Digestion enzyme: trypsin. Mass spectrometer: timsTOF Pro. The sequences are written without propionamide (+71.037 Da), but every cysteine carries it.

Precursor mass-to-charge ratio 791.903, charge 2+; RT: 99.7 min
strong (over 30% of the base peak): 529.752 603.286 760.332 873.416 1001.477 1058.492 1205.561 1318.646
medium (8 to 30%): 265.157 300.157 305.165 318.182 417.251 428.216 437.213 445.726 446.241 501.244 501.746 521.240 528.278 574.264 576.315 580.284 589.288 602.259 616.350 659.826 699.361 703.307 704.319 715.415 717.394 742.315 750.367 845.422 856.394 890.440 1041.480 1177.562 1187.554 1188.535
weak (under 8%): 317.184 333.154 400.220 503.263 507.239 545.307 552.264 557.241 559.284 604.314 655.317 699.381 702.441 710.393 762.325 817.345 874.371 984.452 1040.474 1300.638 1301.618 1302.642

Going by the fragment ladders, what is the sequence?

For the precursor at m/z 791.903 in charge state 2+, the neutral mass is 1581.791 Da.

Here is the b series, read from the N-terminus and starting from a proton (1.007):
b? 300.157: +299.150 = tentatively L/I + W, order unknown
b? 428.216: +128.059 = Q
b? 602.259: +174.043 = C(+71.04)
b? 703.307: +101.048 = T
b? 760.332: +57.025 = G
b? 873.416: +113.084 = L/I
b? 1001.477: +128.061 = Q
b? 1058.492: +57.015 = G
b? 1205.561: +147.069 = F
b? 1318.646: +113.085 = L/I
Final b -> MH+ less water: 246.14 = tentatively F + V, order unknown

These steps get as far as [299.150 Da]QCTGLQGFL[246.14 Da], leaving the gaps open. Each L may be isoleucine.

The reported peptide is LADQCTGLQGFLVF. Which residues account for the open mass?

299.150: LAD, 299.148 by calculation
246.14: VF, 246.137 by calculation
The whole peptide comes to 1581.786 Da, against 1581.791 measured.

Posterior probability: 0.99
Annotated peaks: 265.16 y2 +VF; 710.39 y6; 300.16 b3 +LAD; 428.22 b4 +Q; 602.26 b5 +C; 703.31 b6 +T; 760.33 b7 +G; 873.42 b8 +L; 1001.48 b9 +Q; 1058.49 b10 +G; 1205.56 b11 +F; 1318.65 b12 +L; 742.32 b7-18; 856.39 b8-17; 984.45 b9-17; 1040.47 b10-18; 1041.48 b10-17; 1187.55 b11-18; 1188.54 b11-17; 1300.64 b12-18; 1301.62 b12-17; 400.22 a4; 574.26 a5; 845.42 a8; 318.18 internal-GFL; 333.15 internal-QGF; 417.25 internal-GFLV; 446.24 internal-LQGF